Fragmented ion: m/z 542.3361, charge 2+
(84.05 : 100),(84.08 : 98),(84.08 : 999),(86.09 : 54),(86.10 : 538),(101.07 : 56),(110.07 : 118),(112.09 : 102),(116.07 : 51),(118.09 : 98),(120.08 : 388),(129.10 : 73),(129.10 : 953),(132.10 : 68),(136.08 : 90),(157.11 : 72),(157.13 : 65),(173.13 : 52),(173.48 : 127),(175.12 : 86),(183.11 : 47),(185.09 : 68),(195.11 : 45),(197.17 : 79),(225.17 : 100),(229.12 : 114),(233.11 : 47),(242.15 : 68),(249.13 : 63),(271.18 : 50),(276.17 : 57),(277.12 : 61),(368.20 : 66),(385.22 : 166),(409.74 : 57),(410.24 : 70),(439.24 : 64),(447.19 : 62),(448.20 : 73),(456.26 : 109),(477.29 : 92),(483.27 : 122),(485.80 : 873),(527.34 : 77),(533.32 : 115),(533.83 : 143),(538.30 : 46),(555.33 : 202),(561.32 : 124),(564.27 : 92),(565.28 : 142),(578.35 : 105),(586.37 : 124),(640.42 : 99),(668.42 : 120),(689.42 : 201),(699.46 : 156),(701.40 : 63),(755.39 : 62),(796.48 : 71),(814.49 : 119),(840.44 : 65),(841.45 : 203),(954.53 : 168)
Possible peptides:
  RLDAVLQRI - high, 99%
Mass error: +1.5 ppm
Matched intensity: 25%
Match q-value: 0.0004
Protein: Protein PML (PML, P29590)
Location: 318-326
Measured neutral mass: 1082.658 Da
Fragment matches: y1 132.10, y6 699.46, y7 814.49, b3 385.22, b4 456.26, b5 555.33, b6 668.42, b7 796.48, y2-NH3 271.18, b3-NH3 368.20, b4-NH3 439.24, b5-NH3 538.30, a5 527.34, a6 640.42, p-NH3^2 533.83, Imm-Q-NH3 84.05, Imm-L/I 86.10, Imm-Q 101.07, Imm-R-NH3 112.09

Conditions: Derived from Homo sapiens. Sample details: run type: fraction series; strain: SK-N-MC expressing HLA-A*02:01; material: cells; health: Ewing sarcoma; treatment: interferon gamma; dose: 100 IU/mL; time: 24 h; extract: HLA class I peptides (bb7.2 immunoprecipitation); fraction: 3. No protease was added before measurement. Setup: Orbitrap Fusion, HCD.